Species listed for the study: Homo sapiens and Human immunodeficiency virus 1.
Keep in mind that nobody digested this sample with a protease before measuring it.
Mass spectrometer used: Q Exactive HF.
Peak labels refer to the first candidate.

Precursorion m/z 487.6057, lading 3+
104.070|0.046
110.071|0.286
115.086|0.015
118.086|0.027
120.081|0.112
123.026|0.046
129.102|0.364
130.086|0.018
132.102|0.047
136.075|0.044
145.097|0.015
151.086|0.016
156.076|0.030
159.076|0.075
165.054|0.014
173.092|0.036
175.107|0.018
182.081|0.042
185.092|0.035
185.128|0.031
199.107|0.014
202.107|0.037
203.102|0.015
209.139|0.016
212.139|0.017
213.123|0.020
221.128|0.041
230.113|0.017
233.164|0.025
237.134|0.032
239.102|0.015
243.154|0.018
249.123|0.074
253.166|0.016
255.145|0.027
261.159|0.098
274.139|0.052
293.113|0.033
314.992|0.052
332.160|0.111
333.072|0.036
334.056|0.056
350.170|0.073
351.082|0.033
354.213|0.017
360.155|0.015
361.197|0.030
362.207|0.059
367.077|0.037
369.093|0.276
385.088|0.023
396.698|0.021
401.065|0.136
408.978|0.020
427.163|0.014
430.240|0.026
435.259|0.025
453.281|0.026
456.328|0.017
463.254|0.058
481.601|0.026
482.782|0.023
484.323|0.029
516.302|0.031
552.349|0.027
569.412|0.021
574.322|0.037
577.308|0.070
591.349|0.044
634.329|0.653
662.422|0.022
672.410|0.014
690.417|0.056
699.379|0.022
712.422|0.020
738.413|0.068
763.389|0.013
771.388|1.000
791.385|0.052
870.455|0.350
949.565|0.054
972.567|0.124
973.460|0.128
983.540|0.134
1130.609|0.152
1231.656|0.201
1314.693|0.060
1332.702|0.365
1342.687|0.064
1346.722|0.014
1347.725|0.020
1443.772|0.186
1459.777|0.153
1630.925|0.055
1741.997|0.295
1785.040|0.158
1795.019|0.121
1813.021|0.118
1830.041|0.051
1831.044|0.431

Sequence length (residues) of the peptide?
Peptide length = 13 residues.

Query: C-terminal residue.
It is glycine (G).

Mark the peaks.
* 274.139 = y3
* 430.240 = y4
* 577.308 = y5
* 634.329 = y6
* 771.388 = y7
* 870.455 = y8
* 983.540 = y9
* 1130.609 = y10
* 1231.656 = y11
* 1332.702 = y12
* 591.349 = b5
* 690.417 = b6
* 159.076 = y2-H2O
* 1314.693 = y12-H2O
* 212.139 = b2-H2O
* 213.123 = b2-NH3
* 574.322 = b5-NH3
* 672.410 = b6-H2O
* 662.422 = a6
* 481.601 = prec-H2O+++
* 175.107 = int(TT-CO)
* 185.092 = int(TT-H2O)
* 199.107 = int(PT)
* 203.102 = int(TT)
* 209.139 = int(VH-CO)
* 221.128 = int(TF-CO)
* 233.164 = int(FI-CO)
* 237.134 = int(VH)
* 249.123 = int(TF)
* 261.159 = int(FI)
* 332.160 = int(TTF-H2O)
* 350.170 = int(TTF)
* 361.197 = int(GFR)
* 362.207 = int(TFI)
* 463.254 = int(TTFI)
* 110.071 = Imm-H
* 120.081 = Imm-F

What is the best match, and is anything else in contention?
1. KTTFIVHGFRPTG (prob. 0.99)

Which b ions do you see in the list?
b5 and b6.

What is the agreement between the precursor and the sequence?
With a calculated m/z of 487.6051, the error comes to +1.2 ppm.